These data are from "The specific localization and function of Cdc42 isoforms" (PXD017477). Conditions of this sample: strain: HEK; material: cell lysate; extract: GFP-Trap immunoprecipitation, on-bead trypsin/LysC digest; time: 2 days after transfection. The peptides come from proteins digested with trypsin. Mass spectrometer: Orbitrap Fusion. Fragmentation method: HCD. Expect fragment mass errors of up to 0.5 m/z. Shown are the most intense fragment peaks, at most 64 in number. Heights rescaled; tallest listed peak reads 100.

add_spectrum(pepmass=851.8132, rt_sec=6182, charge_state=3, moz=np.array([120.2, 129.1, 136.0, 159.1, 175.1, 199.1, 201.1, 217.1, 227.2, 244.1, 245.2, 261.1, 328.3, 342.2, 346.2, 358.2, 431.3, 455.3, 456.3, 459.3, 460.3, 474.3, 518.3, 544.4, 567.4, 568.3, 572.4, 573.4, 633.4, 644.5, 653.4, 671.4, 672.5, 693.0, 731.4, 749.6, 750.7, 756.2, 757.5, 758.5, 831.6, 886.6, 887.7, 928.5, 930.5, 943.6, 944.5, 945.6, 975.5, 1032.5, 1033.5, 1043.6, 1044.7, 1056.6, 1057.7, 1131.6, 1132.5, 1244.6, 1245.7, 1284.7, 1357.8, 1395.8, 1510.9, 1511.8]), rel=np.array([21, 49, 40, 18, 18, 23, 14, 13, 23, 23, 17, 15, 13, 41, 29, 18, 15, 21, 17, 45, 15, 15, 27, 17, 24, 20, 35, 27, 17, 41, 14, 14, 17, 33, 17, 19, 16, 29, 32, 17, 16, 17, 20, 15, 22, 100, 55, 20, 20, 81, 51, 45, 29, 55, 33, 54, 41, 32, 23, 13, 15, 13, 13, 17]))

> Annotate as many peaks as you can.
175.1,y1 +R
474.3,y4 +SIV
573.4,y5 +V
644.5,y6 +A
757.5,y7 +I
886.6,y8 +E
943.6,y9 +G
1056.6,y10 +L
1284.7,y12 +DI
1510.9,y14 +PE
756.2,y14++
928.5,y17++ +MTI
930.5,b8
1043.6,b9 +I
693.0,b12++ +PED
749.6,b13++ +I
1395.8,y13-H2O
567.4,b5-NH3
758.5,y7 M+1
944.5,y9 M+1
1044.7,b9 M+1
1057.7,y10 M+1

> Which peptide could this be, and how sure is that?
{"KVLDKNMTIPEDILGEIAVSIVR": "very high, 99%"}

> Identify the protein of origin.
Dual specificity mitogen-activated protein kinase kinase 3 (MAP2K3, P46734), residues 153 to 175.